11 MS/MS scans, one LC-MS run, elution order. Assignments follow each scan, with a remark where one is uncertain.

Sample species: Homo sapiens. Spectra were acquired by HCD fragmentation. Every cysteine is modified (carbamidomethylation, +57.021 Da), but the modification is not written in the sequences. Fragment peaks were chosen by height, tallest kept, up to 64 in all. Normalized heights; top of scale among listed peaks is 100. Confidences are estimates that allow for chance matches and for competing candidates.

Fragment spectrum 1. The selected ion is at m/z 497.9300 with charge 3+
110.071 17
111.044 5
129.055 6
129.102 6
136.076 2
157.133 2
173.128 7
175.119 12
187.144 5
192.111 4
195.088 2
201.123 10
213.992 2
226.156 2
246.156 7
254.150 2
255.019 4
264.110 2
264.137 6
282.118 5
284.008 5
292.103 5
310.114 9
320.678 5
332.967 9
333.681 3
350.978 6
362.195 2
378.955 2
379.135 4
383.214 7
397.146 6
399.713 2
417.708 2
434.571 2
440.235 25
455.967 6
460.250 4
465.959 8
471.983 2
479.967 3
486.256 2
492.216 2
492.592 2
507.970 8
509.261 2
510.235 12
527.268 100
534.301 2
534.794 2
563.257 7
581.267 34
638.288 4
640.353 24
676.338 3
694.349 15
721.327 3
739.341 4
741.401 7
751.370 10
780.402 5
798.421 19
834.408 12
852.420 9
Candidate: GDHSLAIGTISGHAR (confidence 0.90)
Mass error: +6.1 ppm
Matched intensity: 77%
Stretches of unproven order: G1-H3
What each peak is: 527.27 [y5], 581.27 [b6], 440.24 [y4], 640.35 [y6], 798.42 [y8], 110.07 [immonium H], 694.35 [b7], 834.41 [b9-18], 510.24 [b5], 175.12 [y1], 201.12 [internal SL], 751.37 [b8], 310.11 [b3], 852.42 [b9], 173.13 [internal SL-28], 246.16 [y2], 741.40 [y7], 563.26 [b6-18], 383.21 [y3], 397.15 [b4], 264.14 [y5^2], 292.10 [b3-18], 282.12 [a3], 780.40 [y8-18], 320.68 [y6^2], 192.11 [y3^2], 379.14 [b4-18], 676.34 [b7-18], 509.26 [y5-18], 195.09 [internal GH], 417.71 [b9-18^2], 399.71 [y8^2], 492.22 [b5-18], 362.20 [y7-18^2]

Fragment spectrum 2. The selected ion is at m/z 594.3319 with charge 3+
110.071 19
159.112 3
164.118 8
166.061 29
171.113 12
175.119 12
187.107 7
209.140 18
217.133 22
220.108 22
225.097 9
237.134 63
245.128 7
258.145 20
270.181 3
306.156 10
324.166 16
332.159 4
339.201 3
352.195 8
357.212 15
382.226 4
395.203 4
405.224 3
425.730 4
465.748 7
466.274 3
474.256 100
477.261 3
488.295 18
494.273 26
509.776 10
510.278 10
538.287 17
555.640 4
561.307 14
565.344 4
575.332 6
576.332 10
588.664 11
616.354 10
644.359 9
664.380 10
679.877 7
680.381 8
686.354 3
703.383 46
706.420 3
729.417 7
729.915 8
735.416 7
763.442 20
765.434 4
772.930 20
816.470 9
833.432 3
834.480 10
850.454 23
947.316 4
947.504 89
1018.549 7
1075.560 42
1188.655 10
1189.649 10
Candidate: VHSVAVIGAPFSQGQKR (confidence 0.99)
Mass error: -0.3 ppm
Matched intensity: 89%
Stretches of unproven order: G14-K16
What each peak is: 474.26 [y8^2], 947.50 [y8], 237.13 [b2], 703.38 [y6], 1075.56 [y10], 494.27 [b5], 850.45 [y7], 217.13 [internal PF-28], 258.15 [internal SVA], 772.93 [y15^2], 763.44 [b8], 110.07 [immonium H], 209.14 [a2], 488.30 [y4], 538.29 [y10^2], 324.17 [b3], 357.21 [internal SVAV], 561.31 [y16^3], 175.12 [y1], 171.11 [internal VA], 588.66 [precursor-17^3], 510.28 [y9^2 M+1], 306.16 [b3-18], 834.48 [b9], 616.35 [y5], 1189.65 [y11 M+1], 509.78 [y9^2], 1188.66 [y11], 816.47 [b9-18], 225.10 [internal HS], 644.36 [y12^2], 680.38 [y13^2 M+1], 352.20 [y6^2], 729.92 [y14^2 M+1], 187.11 [internal SV], 245.13 [internal PF], 465.75 [y8-17^2], 679.88 [y13^2], 1018.55 [y9], 729.42 [y14^2], 575.33 [b6-18], 395.20 [internal HSVA], 332.16 [internal PFS], 425.73 [y7^2], 382.23 [b8^2], 686.35 [y6-17], 706.42 [b7], 270.18 [internal VAV], 159.11 [internal SV-28], 339.20 [internal IGAP], 466.27 [b10^2], 405.22 [b4-18], 833.43 [y7-17]

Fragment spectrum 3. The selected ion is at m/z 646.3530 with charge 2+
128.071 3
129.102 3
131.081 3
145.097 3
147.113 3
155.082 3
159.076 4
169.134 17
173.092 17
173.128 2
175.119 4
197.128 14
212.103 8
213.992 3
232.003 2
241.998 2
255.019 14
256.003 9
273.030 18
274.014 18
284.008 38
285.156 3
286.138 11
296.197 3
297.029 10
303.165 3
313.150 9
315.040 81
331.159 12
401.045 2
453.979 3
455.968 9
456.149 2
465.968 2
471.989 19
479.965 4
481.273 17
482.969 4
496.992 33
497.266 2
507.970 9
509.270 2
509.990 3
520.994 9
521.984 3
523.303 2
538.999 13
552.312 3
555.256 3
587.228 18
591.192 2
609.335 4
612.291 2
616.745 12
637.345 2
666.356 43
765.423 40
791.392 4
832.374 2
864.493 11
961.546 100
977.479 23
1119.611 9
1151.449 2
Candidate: ATGTPVVGGLTYR (confidence 0.99)
Mass error: -1.4 ppm
Matched intensity: 40%
Stretches of unproven order: A1-T2, G3-T4, L10-Y12
What each peak is: 961.55 [y9], 666.36 [y6], 765.42 [y7], 173.09 [b2], 481.27 [y9^2], 331.16 [b4], 864.49 [y8], 1119.61 [y11], 313.15 [b4-18], 212.10 [b3-18], 609.34 [y5], 175.12 [y1], 145.10 [a2], 303.17 [a4], 552.31 [y4], 296.20 [internal PVV], 155.08 [b2-18], 509.27 [b6-18], 637.35 [precursor-18^2]

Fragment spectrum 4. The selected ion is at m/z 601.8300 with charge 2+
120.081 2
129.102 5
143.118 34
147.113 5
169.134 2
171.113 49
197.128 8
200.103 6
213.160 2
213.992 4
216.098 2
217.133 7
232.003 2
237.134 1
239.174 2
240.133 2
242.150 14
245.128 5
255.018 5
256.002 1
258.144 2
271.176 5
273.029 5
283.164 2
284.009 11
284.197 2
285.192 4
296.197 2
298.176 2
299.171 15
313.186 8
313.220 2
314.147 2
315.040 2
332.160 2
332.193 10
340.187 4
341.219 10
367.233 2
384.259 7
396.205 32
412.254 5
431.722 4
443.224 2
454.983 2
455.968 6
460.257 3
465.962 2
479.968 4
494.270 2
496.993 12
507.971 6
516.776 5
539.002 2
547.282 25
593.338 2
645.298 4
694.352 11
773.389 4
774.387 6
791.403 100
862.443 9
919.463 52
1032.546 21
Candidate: AVIGAPFSQGQK (confidence 0.99)
Mass error: -0.1 ppm
Matched intensity: 75%
Stretches of unproven order: A1-V2, S8-Q9, G10-Q11
What each peak is: 791.40 [y7], 919.46 [y9], 171.11 [b2], 143.12 [a2], 396.21 [y7^2], 547.28 [y5], 1032.55 [y10], 242.15 [internal IGA], 694.35 [y6], 341.22 [b4], 332.19 [y3], 862.44 [y8], 384.26 [a5], 217.13 [internal PF-28], 147.11 [y1], 412.25 [b5], 129.10 [y1-18], 245.13 [internal PF], 516.78 [y10^2], 645.30 [internal PFSQGQ], 773.39 [y7-18], 431.72 [y8^2], 258.14 [y2-17], 443.22 [y4-17], 120.08 [immonium F], 216.10 [internal SQ], 332.16 [internal PFS], 213.16 [internal VI], 314.15 [internal QGQ], 284.20 [b3]

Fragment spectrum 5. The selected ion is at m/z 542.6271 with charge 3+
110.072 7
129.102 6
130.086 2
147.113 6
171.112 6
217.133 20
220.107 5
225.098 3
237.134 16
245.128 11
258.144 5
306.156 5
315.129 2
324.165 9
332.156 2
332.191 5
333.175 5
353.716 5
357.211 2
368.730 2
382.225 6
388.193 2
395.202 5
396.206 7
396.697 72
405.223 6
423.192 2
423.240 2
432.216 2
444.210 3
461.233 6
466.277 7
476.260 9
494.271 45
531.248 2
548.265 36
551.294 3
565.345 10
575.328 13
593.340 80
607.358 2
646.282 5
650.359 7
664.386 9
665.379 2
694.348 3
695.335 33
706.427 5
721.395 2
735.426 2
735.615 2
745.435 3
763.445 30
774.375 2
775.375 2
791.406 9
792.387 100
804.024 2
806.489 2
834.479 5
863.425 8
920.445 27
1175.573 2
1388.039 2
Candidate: VHSVAVIGAPFSQGQ[+0.9840]K (confidence 0.80); or VHSVAVIGAPFSQ[+0.9840]GQK (confidence 0.15)
What each peak is (first sequence): 792.39 [y7], 593.34 [b6], 396.70 [y7^2], 494.27 [b5], 548.27 [y5], 695.34 [y6], 763.45 [b8], 920.45 [y9], 217.13 [internal PF-28], 237.13 [b2], 575.33 [b6-18], 245.13 [internal PF], 565.35 [a6], 476.26 [b5-18], 324.17 [b3], 863.43 [y8], 110.07 [immonium H], 466.28 [b10^2], 461.23 [y4], 129.10 [y1-18], 171.11 [internal VA], 405.22 [b4-18], 147.11 [y1], 382.23 [b8^2], 834.48 [b9], 646.28 [internal PFSQGQ[+0.9840]], 306.16 [b3-18], 353.72 [b7^2], 258.14 [y2-18], 706.43 [b7], 333.18 [y3], 395.20 [internal HSVA], 225.10 [internal HS], 444.21 [y4-17], 745.44 [b8-18], 315.13 [internal QGQ[+0.9840]], 357.21 [internal SVAV], 774.38 [y7-18], 432.22 [y8^2], 806.49 [a9], 130.09 [y1-17]

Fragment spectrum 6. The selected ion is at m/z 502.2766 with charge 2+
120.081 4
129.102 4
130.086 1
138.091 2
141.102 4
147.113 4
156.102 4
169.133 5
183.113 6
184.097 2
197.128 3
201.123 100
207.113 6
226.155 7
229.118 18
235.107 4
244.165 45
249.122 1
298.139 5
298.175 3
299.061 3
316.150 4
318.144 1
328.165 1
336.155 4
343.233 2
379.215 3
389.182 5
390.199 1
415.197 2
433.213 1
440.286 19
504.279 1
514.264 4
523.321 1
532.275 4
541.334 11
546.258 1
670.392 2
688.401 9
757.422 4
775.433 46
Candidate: DLSFTPVPK (confidence 0.99)
Mass error: +0.0 ppm
Matched intensity: 89%
Stretches of unproven order: D1-L2
What each peak is: 201.12 [a2], 775.43 [y7], 244.17 [y2], 440.29 [y4], 229.12 [b2], 541.33 [y5], 688.40 [y6], 226.16 [y2-18], 207.11 [internal SF-28], 169.13 [internal PV-28], 298.14 [b3-18], 129.10 [y1-18], 757.42 [y7-18], 336.16 [internal SFT], 147.11 [y1], 235.11 [internal SF], 316.15 [b3], 120.08 [immonium F], 197.13 [internal PV], 379.22 [y7-18^2], 298.18 [internal TPV], 670.39 [y6-18], 343.23 [y3], 130.09 [y1-17], 318.14 [internal SFT-18], 546.26 [b5-18], 249.12 [internal FT], 523.32 [y5-18]

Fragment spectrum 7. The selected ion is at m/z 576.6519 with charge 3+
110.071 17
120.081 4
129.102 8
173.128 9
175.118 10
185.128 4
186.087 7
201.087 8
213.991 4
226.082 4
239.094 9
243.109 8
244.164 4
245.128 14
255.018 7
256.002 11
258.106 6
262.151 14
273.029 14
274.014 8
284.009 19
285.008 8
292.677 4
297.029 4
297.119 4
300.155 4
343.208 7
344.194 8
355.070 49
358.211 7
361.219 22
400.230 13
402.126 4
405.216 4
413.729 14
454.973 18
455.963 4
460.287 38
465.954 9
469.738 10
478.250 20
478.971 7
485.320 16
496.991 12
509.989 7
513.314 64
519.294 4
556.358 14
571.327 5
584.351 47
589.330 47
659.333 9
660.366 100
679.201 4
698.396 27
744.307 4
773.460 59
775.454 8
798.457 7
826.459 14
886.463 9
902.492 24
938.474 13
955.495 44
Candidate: RSVGLANQELAEVVSR (confidence 0.99)
Mass error: +0.7 ppm
Matched intensity: 63%
Stretches of unproven order: R1-V3
What each peak is: 660.37 [y6], 513.31 [b5], 589.33 [y5], 584.35 [b6], 955.50 [b9], 460.29 [y4], 698.40 [b7], 902.49 [y8], 361.22 [y3], 478.25 [b9^2], 485.32 [a5], 826.46 [b8], 556.36 [a6], 262.15 [y2], 413.73 [b8^2], 400.23 [b4], 938.47 [b9-17], 175.12 [y1], 469.74 [b9-17^2], 344.19 [y3-17], 243.11 [internal NQ], 201.09 [internal AE], 343.21 [b3], 798.46 [a8], 186.09 [internal AN], 258.11 [internal QE], 300.16 [internal AEV], 185.13 [internal LA], 292.68 [b6^2], 405.22 [b8-17^2]

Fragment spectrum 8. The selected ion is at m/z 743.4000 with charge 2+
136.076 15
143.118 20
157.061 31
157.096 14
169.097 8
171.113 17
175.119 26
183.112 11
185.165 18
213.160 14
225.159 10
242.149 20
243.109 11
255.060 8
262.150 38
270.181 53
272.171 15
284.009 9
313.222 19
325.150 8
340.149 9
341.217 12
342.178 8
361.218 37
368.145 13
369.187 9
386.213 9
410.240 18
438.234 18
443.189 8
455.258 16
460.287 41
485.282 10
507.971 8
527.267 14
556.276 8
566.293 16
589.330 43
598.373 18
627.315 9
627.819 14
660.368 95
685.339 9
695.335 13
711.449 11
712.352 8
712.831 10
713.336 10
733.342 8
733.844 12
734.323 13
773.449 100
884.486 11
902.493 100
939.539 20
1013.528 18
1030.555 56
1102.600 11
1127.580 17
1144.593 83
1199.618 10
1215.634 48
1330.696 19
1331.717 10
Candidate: VGLANQELAEVVSR via the M+1 peak (confidence 0.90)
Matched intensity: 68%
Stretches of unproven order: V1-G2
What each peak is: 902.49 [y8], 773.45 [y7], 660.37 [y6], 1144.59 [y10], 1030.56 [y9], 270.18 [b3], 1215.63 [y11], 589.33 [y5], 460.29 [y4], 262.15 [y2], 361.22 [y3], 175.12 [y1], 143.12 [internal GL-28], 242.15 [internal GLA], 313.22 [a4], 1013.53 [y9-17], 438.23 [b5-17], 1127.58 [y10-17], 171.11 [internal GL], 566.29 [b6-17], 455.26 [b5], 157.10 [b2], 695.34 [b7-17], 341.22 [b4], 884.49 [y8-18], 243.11 [internal NQ], 443.19 [internal ANQE]

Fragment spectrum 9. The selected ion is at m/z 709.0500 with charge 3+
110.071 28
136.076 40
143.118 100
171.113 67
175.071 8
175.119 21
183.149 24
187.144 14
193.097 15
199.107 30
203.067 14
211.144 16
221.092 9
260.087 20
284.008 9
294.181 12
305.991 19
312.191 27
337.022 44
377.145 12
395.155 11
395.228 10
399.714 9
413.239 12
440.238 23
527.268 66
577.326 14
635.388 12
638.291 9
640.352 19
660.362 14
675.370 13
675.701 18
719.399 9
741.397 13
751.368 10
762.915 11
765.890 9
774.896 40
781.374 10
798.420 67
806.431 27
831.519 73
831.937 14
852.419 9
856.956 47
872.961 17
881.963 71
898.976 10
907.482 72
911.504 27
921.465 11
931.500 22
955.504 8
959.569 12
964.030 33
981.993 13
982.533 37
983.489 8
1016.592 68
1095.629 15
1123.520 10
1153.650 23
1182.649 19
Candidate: TPLTTSSGNLHGQPVSFLLR (confidence 0.99)
Mass error: -2.2 ppm
Matched intensity: 37%
Stretches of unproven order: G8-L10, Q13-V15, S16-L19
What each peak is: 907.48 [y17^2], 1016.59 [y9], 171.11 [a2], 856.96 [y16^2], 964.03 [y18^2], 199.11 [b2], 110.07 [immonium H], 312.19 [b3], 806.43 [y15^2], 1153.65 [y10], 175.12 [y1], 675.70 [y19^3 M+1], 577.33 [y10^2], 675.37 [y19^3], 413.24 [b4], 294.18 [b3-18], 959.57 [y8], 635.39 [y5], 762.92 [y14^2], 395.23 [b4-18], 898.98 [y17-17^2], 719.40 [y13^2], 955.50 [y18-17^2]

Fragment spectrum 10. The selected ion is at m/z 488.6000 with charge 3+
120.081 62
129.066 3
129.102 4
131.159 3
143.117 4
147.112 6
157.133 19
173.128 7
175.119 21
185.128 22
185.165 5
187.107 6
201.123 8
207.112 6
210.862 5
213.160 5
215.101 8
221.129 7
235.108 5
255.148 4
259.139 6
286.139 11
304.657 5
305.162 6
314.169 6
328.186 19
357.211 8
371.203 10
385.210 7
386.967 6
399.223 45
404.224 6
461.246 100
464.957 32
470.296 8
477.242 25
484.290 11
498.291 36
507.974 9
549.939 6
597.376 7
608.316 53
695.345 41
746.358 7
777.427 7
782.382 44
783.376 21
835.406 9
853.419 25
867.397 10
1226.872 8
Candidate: LAVDVIASSFGQTR (confidence 0.99)
Mass error: +0.1 ppm
Matched intensity: 72%
Stretches of unproven order: L1-A2, V3-D4, Q12-T13
What each peak is: 461.25 [y4], 120.08 [immonium F], 608.32 [y5], 399.22 [b4], 782.38 [y7], 695.35 [y6], 498.29 [b5], 853.42 [y8], 185.13 [b2], 175.12 [y1], 328.19 [internal DVI], 157.13 [a2], 286.14 [internal AVD], 835.41 [y8-18], 215.10 [internal VD], 470.30 [a5], 385.21 [internal AVDV], 187.11 [internal VD-28], 207.11 [internal SF-28], 404.22 [y3], 314.17 [internal VDV], 259.14 [y2-17], 235.11 [internal SF], 185.17 [internal VI-28], 213.16 [internal VI]

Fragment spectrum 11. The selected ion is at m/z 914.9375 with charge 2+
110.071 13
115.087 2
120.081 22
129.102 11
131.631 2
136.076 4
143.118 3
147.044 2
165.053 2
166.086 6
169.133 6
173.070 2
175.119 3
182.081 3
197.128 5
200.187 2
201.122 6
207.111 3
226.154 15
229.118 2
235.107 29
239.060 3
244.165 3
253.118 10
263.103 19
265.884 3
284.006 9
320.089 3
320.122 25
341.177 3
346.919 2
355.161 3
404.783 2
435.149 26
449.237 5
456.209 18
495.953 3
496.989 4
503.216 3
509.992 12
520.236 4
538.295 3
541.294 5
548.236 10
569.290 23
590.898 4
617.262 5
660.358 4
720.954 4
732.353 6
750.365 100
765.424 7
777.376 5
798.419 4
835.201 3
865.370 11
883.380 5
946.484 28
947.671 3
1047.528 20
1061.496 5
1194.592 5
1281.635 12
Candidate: DFGDLSFTPVPKDDLY (confidence 0.99)
Mass error: +2.0 ppm
Matched intensity: 73%
Stretches of unproven order: D1-F2, P9-V10, P11-L15
What each peak is: 750.37 [y6], 235.11 [a2], 946.48 [y8], 435.15 [b4], 320.12 [b3], 569.29 [internal PKDDL], 120.08 [immonium F], 1047.53 [y9], 263.10 [b2], 456.21 [internal PKDD], 226.15 [internal PK], 1281.64 [y11], 865.37 [b8-18], 548.24 [b5], 169.13 [internal PV-28], 732.35 [y6-18], 201.12 [internal LS], 1194.59 [y10], 883.38 [b8], 1061.50 [b10-18], 449.24 [internal LSFT], 197.13 [internal PV], 617.26 [b6-18], 136.08 [immonium Y], 520.24 [a5], 182.08 [y1], 229.12 [internal DL]